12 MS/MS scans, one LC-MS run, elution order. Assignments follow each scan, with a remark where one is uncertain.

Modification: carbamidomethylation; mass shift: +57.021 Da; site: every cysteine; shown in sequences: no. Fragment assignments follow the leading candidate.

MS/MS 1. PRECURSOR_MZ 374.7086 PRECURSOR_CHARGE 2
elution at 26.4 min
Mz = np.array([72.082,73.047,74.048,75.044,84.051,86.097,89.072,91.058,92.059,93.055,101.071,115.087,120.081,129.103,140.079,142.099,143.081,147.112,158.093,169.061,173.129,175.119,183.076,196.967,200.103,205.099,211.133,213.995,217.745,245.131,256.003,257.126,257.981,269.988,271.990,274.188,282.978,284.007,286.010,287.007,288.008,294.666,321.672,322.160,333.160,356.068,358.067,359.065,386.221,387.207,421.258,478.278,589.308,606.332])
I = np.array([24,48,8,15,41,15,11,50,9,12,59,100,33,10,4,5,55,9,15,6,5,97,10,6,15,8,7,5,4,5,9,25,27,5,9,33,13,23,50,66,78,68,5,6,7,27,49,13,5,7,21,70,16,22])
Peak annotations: y1+ (175.12) | y2+ (274.19) | y3+ (421.26) | y4+ (478.28) | y5+ (606.33) | b2+ (143.08) | y1-NH3+ (158.09) | y5-NH3+ (589.31) | a2+ (115.09) | internal AQG (257.13) | imm V (72.08) | imm Q (101.07) | imm F (120.08)
Rank 1: AAQGFVR
Match probability: 99%
Protein: Glycine--tRNA ligase beta subunit (glyS, Q04JM8)

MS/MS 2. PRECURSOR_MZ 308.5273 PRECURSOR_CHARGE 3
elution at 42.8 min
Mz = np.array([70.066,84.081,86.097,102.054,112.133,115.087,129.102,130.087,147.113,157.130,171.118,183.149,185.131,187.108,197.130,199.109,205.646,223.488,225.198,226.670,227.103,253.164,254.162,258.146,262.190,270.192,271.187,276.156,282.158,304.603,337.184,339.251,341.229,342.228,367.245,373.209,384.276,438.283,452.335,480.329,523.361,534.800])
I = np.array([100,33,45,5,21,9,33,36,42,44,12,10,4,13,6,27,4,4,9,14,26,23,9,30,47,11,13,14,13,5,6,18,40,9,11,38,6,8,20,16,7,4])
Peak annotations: y1+ (147.11) | y2+ (276.16) | y3+ (373.21) | y3++ (187.11) | b2+ (185.13) | b3+ (341.23) | b3++ (171.12) | b4+ (438.28) | y1-H2O+ (129.10) | y1-NH3+ (130.09) | y2-H2O+ (258.15) | internal PE-CO (199.11) | internal PE (227.10) | internal RP (254.16) | internal LR (270.19) | internal LRP (367.25) | internal LRPL (480.33) | imm P (70.07) | imm K-NH3 (84.08) | imm L/I (86.10) | imm E (102.05)
Rank 1: ALRPLPEK
Match probability: 99%
Protein: Lysine--tRNA ligase (lysS, Q04LI2)

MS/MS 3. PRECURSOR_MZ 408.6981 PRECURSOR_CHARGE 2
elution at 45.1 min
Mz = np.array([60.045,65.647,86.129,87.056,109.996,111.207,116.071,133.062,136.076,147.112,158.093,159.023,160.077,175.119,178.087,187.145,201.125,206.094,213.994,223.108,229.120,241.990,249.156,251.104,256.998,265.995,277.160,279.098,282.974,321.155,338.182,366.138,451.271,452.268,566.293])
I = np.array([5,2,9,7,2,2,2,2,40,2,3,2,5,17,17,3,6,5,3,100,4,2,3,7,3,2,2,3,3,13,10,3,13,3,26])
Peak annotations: y1+ (147.11) | y5+ (566.29) | b2+ (251.10) | a1+ (60.05) | a2+ (223.11) | imm Y (136.08)
Rank 1: SYFGQSK
Match probability: 35%

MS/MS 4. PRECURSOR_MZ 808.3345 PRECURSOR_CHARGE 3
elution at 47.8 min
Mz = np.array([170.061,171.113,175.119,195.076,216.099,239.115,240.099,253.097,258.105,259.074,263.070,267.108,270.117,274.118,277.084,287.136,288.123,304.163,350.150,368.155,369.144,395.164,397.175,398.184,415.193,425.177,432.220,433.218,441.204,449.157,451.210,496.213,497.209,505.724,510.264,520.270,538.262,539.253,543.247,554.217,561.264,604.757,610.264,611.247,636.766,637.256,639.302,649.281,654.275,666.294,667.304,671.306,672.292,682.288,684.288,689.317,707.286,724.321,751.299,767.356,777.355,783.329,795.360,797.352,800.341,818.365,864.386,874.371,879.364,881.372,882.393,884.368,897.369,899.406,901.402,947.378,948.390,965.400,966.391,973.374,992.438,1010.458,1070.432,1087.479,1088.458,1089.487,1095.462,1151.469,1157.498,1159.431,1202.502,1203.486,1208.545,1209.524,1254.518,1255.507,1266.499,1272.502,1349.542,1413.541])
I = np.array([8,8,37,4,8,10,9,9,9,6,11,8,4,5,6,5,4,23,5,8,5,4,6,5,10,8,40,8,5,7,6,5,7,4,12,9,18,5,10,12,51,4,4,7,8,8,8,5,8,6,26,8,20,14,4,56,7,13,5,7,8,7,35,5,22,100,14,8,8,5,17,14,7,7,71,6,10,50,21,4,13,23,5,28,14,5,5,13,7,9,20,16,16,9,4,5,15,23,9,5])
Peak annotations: y1+ (175.12) | y2+ (304.16) | y3+ (432.22) | y4+ (561.26) | y5+ (689.32) | y6+ (818.37) | y7+ (965.40) | y8+ (1151.47) | y9+ (1266.50) | y10+ (1413.54) | y10++ (707.29) | b2+ (171.11) | b5+ (538.26) | b6+ (667.30) | b7+ (724.32) | b8+ (795.36) | b8++ (398.18) | b9+ (882.39) | b10+ (1010.46) | b10++ (505.72) | b11+ (1157.50) | b12+ (1272.50) | b12++ (636.77) | y2-NH3+ (287.14) | y3-NH3+ (415.19) | y4-H2O+ (543.25) | y5-H2O+ (671.31) | y5-NH3+ (672.29) | y6-H2O+ (800.34) | y7-CH4SO+ (901.40) | y7-H2O+ (947.38) | y7-NH3+ (948.39) | y8-CH4SO+ (1087.48) | y9-CH4SO+ (1202.50) | y10-CH4SO+ (1349.54) | b6-H2O+ (649.28) | b8-H2O+ (777.36) | b9-H2O+ (864.39) | b10-H2O+ (992.44) | b10-NH3++ (497.21) | b12-H2O+ (1254.52) | b12-NH3+ (1255.51) | a5+ (510.26) | internal SQ (216.10) | internal TH (239.12) | internal M[Oxidation]E-H2O (259.07) | internal M[Oxidation]D (263.07) | internal HE (267.11) | internal M[Oxidation]E (277.08) | internal ETH (368.16) | internal HEGA (395.16) | internal GETH (425.18)
Rank 1: IGETHEGASQM[Oxidation]DWM[Oxidation]EQEQER
Match probability: 99%
Protein: Elongation factor G (fusA, Q04MH7)

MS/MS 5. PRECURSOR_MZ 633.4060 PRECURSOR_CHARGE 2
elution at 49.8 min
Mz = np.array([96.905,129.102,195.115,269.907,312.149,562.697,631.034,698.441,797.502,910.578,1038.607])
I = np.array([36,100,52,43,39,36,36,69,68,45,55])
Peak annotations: y6+ (698.44) | y7+ (797.50) | y8+ (910.58)
Rank 1: KVQIVANLKPR
Match probability: 90%
Protein: Methionine--tRNA ligase (metG, P67580)

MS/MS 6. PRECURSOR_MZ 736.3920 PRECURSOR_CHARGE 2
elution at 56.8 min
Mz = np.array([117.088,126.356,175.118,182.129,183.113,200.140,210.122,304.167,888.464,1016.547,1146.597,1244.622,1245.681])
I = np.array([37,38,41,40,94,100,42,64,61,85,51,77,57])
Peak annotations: y1+ (175.12) | y2+ (304.17) | y7+ (888.46) | y8+ (1016.55) | b2-H2O+ (210.12) | a2+ (200.14)
Rank 1: QVVEQTQLLEER
Match probability: 90%
Protein: Transcriptional regulator, putative (SPD_0588, A0A0H2ZQ29)

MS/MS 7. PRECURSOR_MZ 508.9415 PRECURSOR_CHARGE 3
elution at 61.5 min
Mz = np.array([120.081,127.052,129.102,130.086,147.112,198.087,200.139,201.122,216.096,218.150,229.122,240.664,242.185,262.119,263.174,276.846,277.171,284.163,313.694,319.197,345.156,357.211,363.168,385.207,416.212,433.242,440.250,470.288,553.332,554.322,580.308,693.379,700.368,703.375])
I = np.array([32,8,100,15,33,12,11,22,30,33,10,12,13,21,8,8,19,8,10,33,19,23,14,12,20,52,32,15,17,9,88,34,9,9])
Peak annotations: y1+ (147.11) | y2+ (218.15) | y3+ (319.20) | y4+ (433.24) | y5+ (580.31) | b2+ (242.19) | b3+ (357.21) | b4+ (470.29) | y1-H2O+ (129.10) | y1-NH3+ (130.09) | y2-H2O+ (200.14) | y2-NH3+ (201.12) | y4-NH3+ (416.21) | b5-CH4SO+ (553.33) | b6-H2O+ (700.37) | internal TN-H2O (198.09) | internal TN (216.10) | internal FN (262.12) | internal FNT-H2O (345.16) | internal FNT (363.17) | imm F (120.08)
Rank 1: LKDIM[Oxidation]TNIFNTAK
Match probability: 99%
Protein: Glutamate dehydrogenase (gdhA, A0A0H2ZR49)

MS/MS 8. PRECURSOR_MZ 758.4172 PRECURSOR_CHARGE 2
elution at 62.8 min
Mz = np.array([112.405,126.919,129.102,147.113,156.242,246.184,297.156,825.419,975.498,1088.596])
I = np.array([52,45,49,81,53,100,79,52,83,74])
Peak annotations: y1+ (147.11) | y2+ (246.18) | y8+ (975.50) | y9+ (1088.60) | y1-H2O+ (129.10) | b3-H2O+ (297.16)
Rank 1: VSQIIKDELDEVK
Match probability: 90%
Protein: DNA gyrase subunit A (gyrA, P72524)

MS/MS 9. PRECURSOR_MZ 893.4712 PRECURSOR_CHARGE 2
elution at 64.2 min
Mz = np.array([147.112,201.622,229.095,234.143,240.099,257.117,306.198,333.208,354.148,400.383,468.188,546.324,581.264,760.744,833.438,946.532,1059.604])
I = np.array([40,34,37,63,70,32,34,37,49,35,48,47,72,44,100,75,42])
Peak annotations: y1+ (147.11) | y2+ (234.14) | y3+ (333.21) | y5+ (546.32) | y8+ (833.44) | y9+ (946.53) | y10+ (1059.60) | b2-NH3+ (240.10) | b4-NH3+ (468.19) | b5-NH3+ (581.26) | internal NN (229.10)
Rank 1: QQNNIELIASENVVSK
Match probability: 90%
Protein: Serine hydroxymethyltransferase (glyA, Q04KR0)

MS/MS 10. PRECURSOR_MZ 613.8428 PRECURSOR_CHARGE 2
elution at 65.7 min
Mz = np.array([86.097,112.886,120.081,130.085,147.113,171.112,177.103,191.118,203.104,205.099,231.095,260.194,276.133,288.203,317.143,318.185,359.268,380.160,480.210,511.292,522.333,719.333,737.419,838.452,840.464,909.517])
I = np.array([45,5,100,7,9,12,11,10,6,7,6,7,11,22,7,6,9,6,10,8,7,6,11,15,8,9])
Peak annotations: y1+ (147.11) | y2+ (260.19) | y3+ (359.27) | y4+ (522.33) | y6+ (737.42) | y7+ (838.45) | y8+ (909.52) | b2+ (171.11) | b3+ (318.19) | y1-NH3+ (130.09) | internal GF-CO (177.10) | internal GF (205.10) | internal GFA (276.13) | internal TSQY (480.21) | imm L/I (86.10) | imm F (120.08)
Rank 1: IGFATSQYVLK
Match probability: 99%
Protein: Hydroxymethylglutaryl-CoA synthase (mvaS, A0A0H2ZLW5)

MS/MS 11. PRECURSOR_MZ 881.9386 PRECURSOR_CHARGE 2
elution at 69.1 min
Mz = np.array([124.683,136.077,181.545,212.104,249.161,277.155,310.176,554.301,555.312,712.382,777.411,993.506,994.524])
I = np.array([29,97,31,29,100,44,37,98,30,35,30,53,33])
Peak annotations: y2+ (310.18) | y4+ (554.30) | b2+ (277.16) | a2+ (249.16) | internal NP (212.10) | imm Y (136.08)
Rank 1: IYYSENPAIASPFYK
Match probability: 60%

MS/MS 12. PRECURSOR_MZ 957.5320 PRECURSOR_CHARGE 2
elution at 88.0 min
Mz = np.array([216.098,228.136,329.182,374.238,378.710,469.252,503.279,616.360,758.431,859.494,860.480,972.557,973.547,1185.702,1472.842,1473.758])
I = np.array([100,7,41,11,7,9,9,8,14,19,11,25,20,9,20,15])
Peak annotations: y4+ (374.24) | y5+ (503.28) | y6+ (616.36) | y8+ (758.43) | y9+ (859.49) | y10+ (972.56) | y12+ (1185.70) | b2+ (216.10) | b3+ (329.18)
Rank 1: TNILGTENVLTAAIEAGVK
Match probability: 99%
Protein: UDP-glucose 4-epimerase (cap4J, A0A0H2UNF8)

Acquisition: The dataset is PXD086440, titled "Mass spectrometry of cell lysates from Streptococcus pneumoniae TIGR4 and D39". The study's record names Streptococcus pneumoniae TIGR4 and Streptococcus pneumoniae D39. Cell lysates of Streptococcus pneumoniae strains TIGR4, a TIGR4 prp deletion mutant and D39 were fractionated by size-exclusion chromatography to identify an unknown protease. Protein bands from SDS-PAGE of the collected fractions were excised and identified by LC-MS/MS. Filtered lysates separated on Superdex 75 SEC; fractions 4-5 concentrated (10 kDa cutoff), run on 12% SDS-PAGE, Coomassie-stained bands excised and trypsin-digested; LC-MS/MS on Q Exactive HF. Protease for the digest: trypsin. Which instrument? Q Exactive HF.